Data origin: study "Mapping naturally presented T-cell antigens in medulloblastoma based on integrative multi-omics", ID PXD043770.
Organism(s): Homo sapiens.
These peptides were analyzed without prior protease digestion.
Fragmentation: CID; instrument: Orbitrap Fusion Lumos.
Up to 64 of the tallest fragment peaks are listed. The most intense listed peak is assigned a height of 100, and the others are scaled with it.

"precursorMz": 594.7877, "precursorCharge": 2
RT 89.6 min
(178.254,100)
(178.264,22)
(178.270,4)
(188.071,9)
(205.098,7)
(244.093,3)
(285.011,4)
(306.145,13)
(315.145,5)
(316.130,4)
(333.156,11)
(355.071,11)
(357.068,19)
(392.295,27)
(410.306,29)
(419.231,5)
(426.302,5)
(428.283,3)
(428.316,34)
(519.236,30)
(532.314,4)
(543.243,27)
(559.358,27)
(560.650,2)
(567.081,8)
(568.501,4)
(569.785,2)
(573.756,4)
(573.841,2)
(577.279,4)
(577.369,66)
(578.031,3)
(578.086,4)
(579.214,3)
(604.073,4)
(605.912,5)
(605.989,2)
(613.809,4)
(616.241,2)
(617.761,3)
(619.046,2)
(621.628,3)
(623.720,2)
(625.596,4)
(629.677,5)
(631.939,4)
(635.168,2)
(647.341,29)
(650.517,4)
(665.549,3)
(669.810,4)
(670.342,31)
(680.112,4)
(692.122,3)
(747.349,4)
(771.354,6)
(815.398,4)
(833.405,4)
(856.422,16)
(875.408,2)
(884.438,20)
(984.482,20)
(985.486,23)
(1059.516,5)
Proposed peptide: EAIQDLWQW
Est. probability: 98%
Modified residues: none; Error: -0.2 ppm; Observed mass: 1187.561 Da; Stretches of unproven order: E1-I3, D5-L6
Ions assigned: 670.342 b6, 519.236 y3, 985.486 b8 13C, 984.482 b8, 856.422 b7, 333.156 y2, 205.098 y1, 315.145 y2-H2O, 747.349 y5, 316.130 y2-NH3, 875.408 y6